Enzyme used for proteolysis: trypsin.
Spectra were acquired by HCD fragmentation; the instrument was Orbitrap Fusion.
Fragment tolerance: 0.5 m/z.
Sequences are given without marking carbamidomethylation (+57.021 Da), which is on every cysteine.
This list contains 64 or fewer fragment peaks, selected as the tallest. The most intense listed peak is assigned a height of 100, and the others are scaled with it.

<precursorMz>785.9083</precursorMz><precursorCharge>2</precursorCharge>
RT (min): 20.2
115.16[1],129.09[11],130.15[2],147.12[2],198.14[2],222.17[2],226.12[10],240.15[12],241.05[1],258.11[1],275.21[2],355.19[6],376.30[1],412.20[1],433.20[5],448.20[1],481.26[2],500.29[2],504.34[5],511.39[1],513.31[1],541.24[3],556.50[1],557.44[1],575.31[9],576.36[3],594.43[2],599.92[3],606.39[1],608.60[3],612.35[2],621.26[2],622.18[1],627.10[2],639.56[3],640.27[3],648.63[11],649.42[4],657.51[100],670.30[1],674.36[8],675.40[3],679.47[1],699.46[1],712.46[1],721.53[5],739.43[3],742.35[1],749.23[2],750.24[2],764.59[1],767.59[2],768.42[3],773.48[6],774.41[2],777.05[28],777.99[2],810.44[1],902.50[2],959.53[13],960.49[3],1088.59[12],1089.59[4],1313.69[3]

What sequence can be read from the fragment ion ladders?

The precursor ion at m/z 785.9083 carries charge 2+, so its neutral mass is 1569.802 Da.

y ladder from the C-terminus, baseline water + proton = 19.018:
y1 147.12: +128.10 = K/Q
y? 275.21: +128.09 = perhaps K/Q, or A + G (order unknown)
y? 433.20: +157.99 = perhaps A + S, or G + T (order unknown)
y? 504.34: +71.14 = A
y? 575.31: +70.97 = A
y? 674.36: +99.05 = V
y? 773.48: +99.12 = V
y? 902.50: +129.02 = E
y? 959.53: +57.03 = G
y? 1088.59: +129.06 = E
y? 1313.69: +225.10 = perhaps K/Q + P (order unknown)
From the last y ion to the intact peptide (MH+): 257.12 = perhaps A + W, or C(+57.02) + P, or E + K/Q, or R + T (order unknown)

b ladder from the N-terminus, baseline proton = 1.007:
b? 355.19: +354.18 = an unread stretch
b? 612.35: +257.16 = perhaps A + W, or C(+57.02) + P, or E + K/Q, or R + T (order unknown)

Given the precursor mass, the b ion at 355.19 and the y ion at 1313.69 break bonds that are 97.06 apart: P
Given the precursor mass, the b ion at 355.19 and the y ion at 1088.59 break bonds that are 128.04 apart: K/Q

Putting the steps together: <257.12>P(K/Q)EGEVVAA<157.99><128.09>(K/Q). This is not a full sequence.

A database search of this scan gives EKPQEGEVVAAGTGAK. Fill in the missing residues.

- EK: calculated 257.138, observed 257.12
- GT: calculated 158.069, observed 157.99
- GA: calculated 128.059, observed 128.09
The peptide's calculated mass is 1569.800 Da.

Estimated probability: 0.99
Assignments: y1-H2O at 129.09, y1 at 147.12, b2-H2O at 240.15, y3 at 275.21, b3 at 355.19, y5 at 433.20, y6 at 504.34, y7 at 575.31, y7 iso1 at 576.36, b5-H2O at 594.43, y13-H2O^2+ at 599.92, b5 at 612.35, y14-H2O^2+ or b13^2+ at 648.63, y14^2+ at 657.51, y8 at 674.36, y8 iso1 at 675.40, y15^2+ at 721.53, y9 at 773.48, y9 iso1 at 774.41, parent-H2O^2+ at 777.05, y10 at 902.50, y11 at 959.53, y11 iso1 at 960.49, y12 at 1088.59, y12 iso1 at 1089.59, y14 at 1313.69